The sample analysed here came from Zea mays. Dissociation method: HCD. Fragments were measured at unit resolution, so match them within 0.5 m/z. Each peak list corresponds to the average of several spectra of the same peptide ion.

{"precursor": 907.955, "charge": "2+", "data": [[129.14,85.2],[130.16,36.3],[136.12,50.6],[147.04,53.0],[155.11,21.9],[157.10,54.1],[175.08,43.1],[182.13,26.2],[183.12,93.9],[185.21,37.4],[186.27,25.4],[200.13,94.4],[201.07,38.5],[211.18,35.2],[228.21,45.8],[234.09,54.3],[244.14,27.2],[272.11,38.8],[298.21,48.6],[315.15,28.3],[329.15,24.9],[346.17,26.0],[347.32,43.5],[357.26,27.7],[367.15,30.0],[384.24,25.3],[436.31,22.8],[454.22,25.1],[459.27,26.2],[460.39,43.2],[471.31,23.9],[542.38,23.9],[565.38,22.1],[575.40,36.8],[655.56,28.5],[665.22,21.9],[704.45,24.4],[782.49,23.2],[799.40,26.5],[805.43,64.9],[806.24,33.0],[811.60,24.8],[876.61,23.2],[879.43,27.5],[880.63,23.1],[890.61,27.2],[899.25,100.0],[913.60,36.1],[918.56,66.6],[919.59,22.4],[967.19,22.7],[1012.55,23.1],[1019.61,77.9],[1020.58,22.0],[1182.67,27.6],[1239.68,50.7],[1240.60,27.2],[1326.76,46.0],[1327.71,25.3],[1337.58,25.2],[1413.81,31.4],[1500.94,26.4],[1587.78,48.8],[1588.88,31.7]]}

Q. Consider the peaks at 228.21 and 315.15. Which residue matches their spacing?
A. gap=86.94; residue=serine (S); residue mass=87.03

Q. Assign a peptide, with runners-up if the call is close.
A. QVSSSSGYTLTEDILSK
Estimated probability: 99%

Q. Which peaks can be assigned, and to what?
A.
129.14,y_1-H2O
136.12,immonium Y
147.04,y_1
200.13,a_2
211.18,b_2-NH3
228.21,b_2
234.09,y_2
298.21,b_3-NH3
315.15,b_3
347.32,y_3
384.24,b_4-H2O
460.39,y_4
471.31,b_5-H2O
575.40,y_5
704.45,y_6
805.43,y_7
806.24,y_7 iso1
879.43,b_9-H2O
899.25,precursor-H2O(2+)
918.56,y_8
919.59,y_8 iso1
1019.61,y_9
1020.58,y_9 iso1
1182.67,y_10
1239.68,y_11
1326.76,y_12
1327.71,y_12 iso1
1337.58,b_13-H2O
1413.81,y_13
1500.94,y_14
1587.78,y_15
1588.88,y_15 iso1

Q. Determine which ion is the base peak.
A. The peak at m/z 899.25 belongs to precursor-H2O(2+), i.e. the whole peptide after loss of water.

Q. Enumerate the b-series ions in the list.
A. b2 and b3.

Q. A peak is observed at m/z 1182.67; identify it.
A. The annotation at m/z 1182.67 is y_10, which stands for the last 10 residues (YTLTEDILSK), charge 1+.